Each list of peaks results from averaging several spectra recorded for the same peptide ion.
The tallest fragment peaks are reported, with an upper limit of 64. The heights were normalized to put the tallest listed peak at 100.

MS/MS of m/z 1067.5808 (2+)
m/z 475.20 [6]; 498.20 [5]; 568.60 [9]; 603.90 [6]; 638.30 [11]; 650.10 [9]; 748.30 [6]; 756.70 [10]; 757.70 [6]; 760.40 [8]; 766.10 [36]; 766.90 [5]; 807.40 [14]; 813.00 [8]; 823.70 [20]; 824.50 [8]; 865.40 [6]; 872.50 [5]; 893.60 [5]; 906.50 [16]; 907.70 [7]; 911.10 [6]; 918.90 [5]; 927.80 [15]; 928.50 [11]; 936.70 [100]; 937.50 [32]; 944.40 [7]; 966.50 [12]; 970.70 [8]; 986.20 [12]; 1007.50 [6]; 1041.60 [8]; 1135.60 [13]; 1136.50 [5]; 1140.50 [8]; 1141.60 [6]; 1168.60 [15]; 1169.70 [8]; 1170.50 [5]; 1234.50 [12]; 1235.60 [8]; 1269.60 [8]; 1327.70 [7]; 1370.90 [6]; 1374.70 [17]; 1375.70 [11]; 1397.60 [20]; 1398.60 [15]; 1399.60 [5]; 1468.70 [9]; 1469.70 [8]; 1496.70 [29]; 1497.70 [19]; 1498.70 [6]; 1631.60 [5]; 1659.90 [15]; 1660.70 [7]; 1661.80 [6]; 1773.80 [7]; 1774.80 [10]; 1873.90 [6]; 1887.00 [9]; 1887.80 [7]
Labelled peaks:
475.20  y4
638.30  y5 +Y
865.40  y8 +GAV
966.50  y9 +T
1374.70  y13
766.10  y14^2 +R
823.70  y15^2 +D
1774.80  y16 +E
936.70  y17^2 +P
986.20  y18^2 +V
760.40  b6
1168.60  b10
1269.60  b11 +T
1397.60  b13 +GA
1496.70  b14 +V
1659.90  b15 +Y
1773.80  b16 +N
1887.00  b17 +L
1468.70  a14
1169.70  b10+i
1375.70  y13+i
1398.60  b13+i
1497.70  b14+i
1887.80  b17+i
Plausible peptides:
1. YVPEDRPIVVTGAVYNLTK: very high
Modified residues: none
Chemical formula: C98H156N24O29
Calculated monoisotopic mass: 2133.1470 Da
Bond coverage: 13 of 18
Protein match: Ferrichrome outer membrane transporter/phage receptor (fhuA, P06971)
Residues: 560-578
Taxon: Escherichia coli
Stretches of unproven order: P7-V10, G12-A13, T18-K19

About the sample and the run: The sample is from Escherichia coli. Fragmentation mode: CID. Fragment masses are of low resolution, good to about 0.5 m/z.